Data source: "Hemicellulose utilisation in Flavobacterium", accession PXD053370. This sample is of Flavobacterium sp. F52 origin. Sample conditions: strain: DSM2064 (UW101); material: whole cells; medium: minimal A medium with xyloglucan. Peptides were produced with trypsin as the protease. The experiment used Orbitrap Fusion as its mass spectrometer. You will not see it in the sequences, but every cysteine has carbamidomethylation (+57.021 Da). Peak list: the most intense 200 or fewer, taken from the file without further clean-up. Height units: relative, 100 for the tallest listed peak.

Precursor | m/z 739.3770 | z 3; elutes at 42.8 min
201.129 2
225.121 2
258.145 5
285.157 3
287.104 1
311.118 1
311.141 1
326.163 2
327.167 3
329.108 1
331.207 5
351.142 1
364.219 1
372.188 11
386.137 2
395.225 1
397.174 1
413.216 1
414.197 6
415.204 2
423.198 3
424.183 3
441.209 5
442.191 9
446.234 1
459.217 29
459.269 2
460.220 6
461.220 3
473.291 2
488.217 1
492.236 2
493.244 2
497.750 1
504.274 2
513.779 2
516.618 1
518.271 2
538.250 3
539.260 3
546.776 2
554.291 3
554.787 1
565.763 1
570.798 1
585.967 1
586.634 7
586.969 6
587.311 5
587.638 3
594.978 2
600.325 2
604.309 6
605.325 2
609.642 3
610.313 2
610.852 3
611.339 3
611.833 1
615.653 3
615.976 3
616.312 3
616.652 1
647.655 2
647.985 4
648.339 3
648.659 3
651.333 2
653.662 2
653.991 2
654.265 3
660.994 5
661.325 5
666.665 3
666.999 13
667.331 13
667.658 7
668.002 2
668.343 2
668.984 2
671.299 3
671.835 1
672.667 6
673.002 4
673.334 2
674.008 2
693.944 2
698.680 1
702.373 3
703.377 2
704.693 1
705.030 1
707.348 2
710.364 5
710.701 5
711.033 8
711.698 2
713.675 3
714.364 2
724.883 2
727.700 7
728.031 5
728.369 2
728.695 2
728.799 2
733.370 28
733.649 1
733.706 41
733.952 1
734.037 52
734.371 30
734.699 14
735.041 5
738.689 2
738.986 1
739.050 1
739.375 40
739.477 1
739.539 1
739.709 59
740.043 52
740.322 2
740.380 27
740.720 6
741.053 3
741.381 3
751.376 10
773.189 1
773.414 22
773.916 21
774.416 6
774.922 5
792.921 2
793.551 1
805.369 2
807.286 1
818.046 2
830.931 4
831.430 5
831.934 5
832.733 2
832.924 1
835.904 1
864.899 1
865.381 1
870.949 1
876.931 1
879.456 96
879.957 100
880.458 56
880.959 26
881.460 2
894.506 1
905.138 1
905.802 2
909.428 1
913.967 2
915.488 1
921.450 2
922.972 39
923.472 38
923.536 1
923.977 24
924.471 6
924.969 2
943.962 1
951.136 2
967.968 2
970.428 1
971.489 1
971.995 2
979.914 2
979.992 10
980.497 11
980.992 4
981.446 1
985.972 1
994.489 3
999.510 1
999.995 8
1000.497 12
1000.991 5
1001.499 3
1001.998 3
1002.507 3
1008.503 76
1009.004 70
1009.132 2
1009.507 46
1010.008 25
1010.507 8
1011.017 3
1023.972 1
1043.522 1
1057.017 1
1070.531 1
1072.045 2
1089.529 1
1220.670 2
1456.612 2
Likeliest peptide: SLGNSPDPLDLIDKFSADGVR
Est. probability: 99%
Formula: C96H154N26O34 | Theoretical neutral mass: 2215.1121 Da | Matched intensity: 63% | Precursor neutral mass: 2215.109 Da | Stretches of unproven order: L9-D10, S16-A17, G19-R21
Fragment annotation: 331.207 y3+ +GVR | 446.234 y4+ +D | 604.309 y6+ +SA | 751.376 y7+ +F | 879.456 y8+ +K | 994.489 y9+ +D | 497.750 y9++ | 554.291 y10++ +I | 1220.670 y11+ +L | 724.883 y13++ +LD | 773.414 y14++ +P | 830.931 y15++ +D | 922.972 y17++ +SP | 979.992 y18++ +N | 653.662 y18+++ | 1008.503 y19++ +G | 672.667 y19+++ | 710.364 y20+++ +L | 258.145 b3+ +SLG | 372.188 b4+ +N | 459.217 b5+ +S | 671.299 b7+ +PD | 733.370 b14++ | 870.949 y16-NH3++ | 913.967 y17-H2O++ | 971.489 y18-NH3++ | 999.510 y19-H2O++ | 999.995 y19-NH3++ | 441.209 b5-H2O+ | 442.191 b5-NH3+ | 654.265 b7-NH3+ | 876.931 b17-H2O++ | 739.375 p+++ | 285.157 internal-LGN | 397.174 internal-SPDP | 538.250 internal-PDPLD | 651.333 internal-PDPLDL | 460.220 b5+ iso1 | 461.220 b5+ iso2 | 653.991 y18+++ iso1 | 673.002 y19+++ iso1 | 673.334 y19+++ iso2 | 710.701 y20+++ iso1 | 711.033 y20+++ iso2 | 739.709 p+++ iso1 | 740.043 p+++ iso2 | 740.380 p+++ iso3 | 773.916 y14++ iso1 | 774.416 y14++ iso2 | 774.922 y14++ iso3 | 831.430 y15++ iso1 | 831.934 y15++ iso2 | 880.458 y8+ iso1 | 881.460 y8+ iso2 | 923.472 y17++ iso1 | 923.977 y17++ iso2 | 924.471 y17++ iso3 | 971.995 y18-NH3++ iso1 | 980.497 y18++ iso1 | 980.992 y18++ iso2 | 1000.497 y19-NH3++ iso1 | 1000.991 y19-NH3++ iso2 | 1001.499 y19-NH3++ iso3 | 1009.004 y19++ iso1 | 1009.507 y19++ iso2 | 1010.008 y19++ iso3